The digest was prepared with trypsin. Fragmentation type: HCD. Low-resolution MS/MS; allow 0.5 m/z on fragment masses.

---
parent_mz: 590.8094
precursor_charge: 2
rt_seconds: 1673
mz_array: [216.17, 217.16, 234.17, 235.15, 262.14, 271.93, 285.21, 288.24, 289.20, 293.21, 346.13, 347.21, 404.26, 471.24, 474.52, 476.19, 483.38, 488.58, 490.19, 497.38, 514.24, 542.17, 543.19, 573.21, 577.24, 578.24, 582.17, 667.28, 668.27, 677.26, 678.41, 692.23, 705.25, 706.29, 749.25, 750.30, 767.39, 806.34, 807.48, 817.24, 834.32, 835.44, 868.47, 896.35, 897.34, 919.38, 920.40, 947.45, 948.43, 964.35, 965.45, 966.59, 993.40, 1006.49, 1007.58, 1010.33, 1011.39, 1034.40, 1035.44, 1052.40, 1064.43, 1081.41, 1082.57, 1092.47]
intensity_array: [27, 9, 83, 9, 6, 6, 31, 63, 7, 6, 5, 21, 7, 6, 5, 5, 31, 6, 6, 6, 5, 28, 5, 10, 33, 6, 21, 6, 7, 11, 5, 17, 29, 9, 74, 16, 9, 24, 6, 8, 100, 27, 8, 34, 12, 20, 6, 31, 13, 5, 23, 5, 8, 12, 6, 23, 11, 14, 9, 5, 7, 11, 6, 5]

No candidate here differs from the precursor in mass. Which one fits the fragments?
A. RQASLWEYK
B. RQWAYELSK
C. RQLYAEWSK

Candidate B.

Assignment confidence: very strong, 99%
Ions assigned:
- 216.17: y2-H2O+
- 234.17: y2+
- 285.21: b2+
- 347.21: y3+
- 471.24: b3+
- 476.19: y4+
- 514.24: a4+
- 542.17: b4+
- 543.19: b4+ isotope
- 677.26: a5+
- 692.23: y6-H2O+
- 705.25: b5+
- 706.29: b5+ isotope
- 806.34: a6+
- 817.24: b6-NH3+
- 834.32: b6+
- 835.44: b6+ isotope
- 896.35: y7+
- 897.34: y7+ isotope
- 919.38: a7+
- 947.45: b7+
- 948.43: b7+ isotope
- 1006.49: y8-H2O+ or a8+
- 1034.40: b8+
- 1035.44: b8+ isotope